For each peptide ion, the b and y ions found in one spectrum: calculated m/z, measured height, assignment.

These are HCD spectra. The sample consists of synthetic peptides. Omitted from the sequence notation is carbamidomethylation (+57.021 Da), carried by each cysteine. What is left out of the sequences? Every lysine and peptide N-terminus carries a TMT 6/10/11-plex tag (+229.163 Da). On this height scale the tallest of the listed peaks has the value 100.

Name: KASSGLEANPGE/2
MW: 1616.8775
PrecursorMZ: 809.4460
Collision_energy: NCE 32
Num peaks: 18
205.0819 4 y2
302.1347 71 y3
416.1776 6 y4
501.8210 8 b6²⁺
566.3423 37 b7²⁺
587.4281 5 b1
601.8609 40 b8²⁺
658.4652 1 b2
658.8824 100 b9²⁺
707.4088 3 b10²⁺
735.9195 7 b11²⁺
745.4973 1 b3
832.5293 2 b4
889.5507 2 b5
1002.6348 4 b6
1131.6774 9 b7
1202.7145 9 b8
1316.7574 26 b9

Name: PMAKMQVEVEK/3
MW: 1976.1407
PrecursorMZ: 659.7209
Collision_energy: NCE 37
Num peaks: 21
376.2757 100 y1
443.7829 21 b4²⁺
458.2635 21 b2
505.3183 43 y2
509.3031 21 b5²⁺
529.3006 14 b3
573.3324 79 b6²⁺
604.3867 36 y3
622.8666 29 b7²⁺
687.3879 79 b8²⁺
724.9310 14 y8²⁺
733.4293 43 y4
736.9221 14 b9²⁺
760.4495 21 y9²⁺
801.4434 21 b10²⁺
825.9698 14 y10²⁺
832.4977 29 y5
960.5563 21 y6
1017.5989 14 b5
1091.5968 14 y7
1145.6575 14 b6

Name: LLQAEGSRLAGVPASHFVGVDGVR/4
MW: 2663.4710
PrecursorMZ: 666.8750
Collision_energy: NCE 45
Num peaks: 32
175.1190 41 y1
274.1874 2 y2
331.2088 100 y3
343.2543 34 b1
446.2358 11 y4
447.2421 2 y13³⁺
456.3383 21 b2
493.2643 1 y9²⁺
542.8193 9 b8²⁺
545.3042 4 y5
584.3969 19 b3
599.3613 3 b9²⁺
602.3256 37 y6
634.8798 6 b10²⁺
655.4340 11 b4
663.3906 57 b11²⁺
701.3940 44 y7
712.9248 46 b12²⁺
761.4512 14 b13²⁺
784.4766 13 b5
796.9697 24 b14²⁺
840.4857 17 b15²⁺
841.4981 11 b6
848.4625 40 y8
928.5301 4 b7
982.5494 1 b17²⁺
985.5214 4 y9
1072.5535 3 y10
1143.5906 2 y11
1268.7524 1 b10
1325.7739 3 b11
1424.8423 5 b12

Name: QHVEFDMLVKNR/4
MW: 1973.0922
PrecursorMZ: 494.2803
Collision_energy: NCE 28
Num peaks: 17
120.0811 2 Imm-F
175.1190 3 y1
248.1475 17 b2²⁺
297.6817 14 b3²⁺
358.2288 6 b1
362.2030 23 b4²⁺
373.2477 3 y4²⁺
429.7898 3 y5²⁺
435.7372 2 b5²⁺
493.2507 9 b6²⁺
495.2877 100 b2
552.8235 14 y7²⁺
558.7709 2 b7²⁺
594.3561 2 b3
626.3577 38 y8²⁺
690.8790 48 y9²⁺
740.4132 6 y10²⁺